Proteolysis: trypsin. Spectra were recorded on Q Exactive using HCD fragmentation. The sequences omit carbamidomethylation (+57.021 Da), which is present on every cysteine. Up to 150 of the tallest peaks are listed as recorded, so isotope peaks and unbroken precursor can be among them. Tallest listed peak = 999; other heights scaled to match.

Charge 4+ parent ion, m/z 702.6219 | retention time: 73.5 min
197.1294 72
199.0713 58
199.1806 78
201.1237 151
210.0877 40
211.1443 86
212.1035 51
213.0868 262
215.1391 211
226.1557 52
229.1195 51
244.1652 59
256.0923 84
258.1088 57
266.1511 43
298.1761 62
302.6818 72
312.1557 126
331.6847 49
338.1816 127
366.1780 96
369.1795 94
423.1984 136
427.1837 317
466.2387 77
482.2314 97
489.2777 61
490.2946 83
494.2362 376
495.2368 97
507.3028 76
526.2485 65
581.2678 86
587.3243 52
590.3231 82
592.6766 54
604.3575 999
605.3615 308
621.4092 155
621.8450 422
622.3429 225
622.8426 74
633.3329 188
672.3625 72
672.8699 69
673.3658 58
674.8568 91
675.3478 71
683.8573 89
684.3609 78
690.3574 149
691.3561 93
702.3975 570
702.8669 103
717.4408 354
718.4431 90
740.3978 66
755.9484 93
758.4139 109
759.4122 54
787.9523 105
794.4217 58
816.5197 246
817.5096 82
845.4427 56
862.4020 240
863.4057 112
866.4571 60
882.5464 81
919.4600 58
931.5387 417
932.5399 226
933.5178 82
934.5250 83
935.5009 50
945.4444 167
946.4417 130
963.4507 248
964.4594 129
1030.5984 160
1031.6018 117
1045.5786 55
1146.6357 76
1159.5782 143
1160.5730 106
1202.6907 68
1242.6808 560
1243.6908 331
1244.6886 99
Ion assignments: 507.3028 y4; 604.3575 y5; 302.6818 y5^2; 717.4408 y6; 816.5197 y7; 931.5387 y8; 1030.5984 y9; 1242.6808 y11; 621.8450 y11^2; 672.3625 y12^2; 866.4571 y16^2; 229.1195 b2; 366.1780 b3; 423.1984 b4; 212.1035 b4^2; 494.2362 b5; 690.3574 b7; 862.4020 b9; 963.4507 b10; 482.2314 b10^2; 587.3243 y5-NH3; 945.4444 b10-H2O; 1159.5782 b12-H2O; 201.1237 a2; 338.1816 a3; 466.2387 a5; 197.1294 int(PV); 211.1443 int(LP); 213.0868 int(PD); 215.1391 int(TL); 312.1557 int(PDV); 369.1795 int(PVGD); 427.1837 int(PDVD); 526.2485 int(PDVDV); 495.2368 b5+i; 605.3615 y5+i; 622.3429 y11^2+i; 622.8426 y11^2+2i; 672.8699 y12^2+i; 673.3658 y12^2+2i; 691.3561 b7+i; 718.4431 y6+i; 863.4057 b9+i; 932.5399 y8+i; 946.4417 b10-H2O+i; 964.4594 b10+i; 1031.6018 y9+i; 1160.5730 b12-H2O+i; 1243.6908 y11+i; 1244.6886 y11+2i
Best hit: DIHGAPVGDTLTLSSTPDVDVLPGFKR
Estimated confidence: firm
Modifications: none
Elemental formula: C124H199N33O41
Precursor mass error: +3.0 ppm
Backbone bonds with an ion: 16 of 26
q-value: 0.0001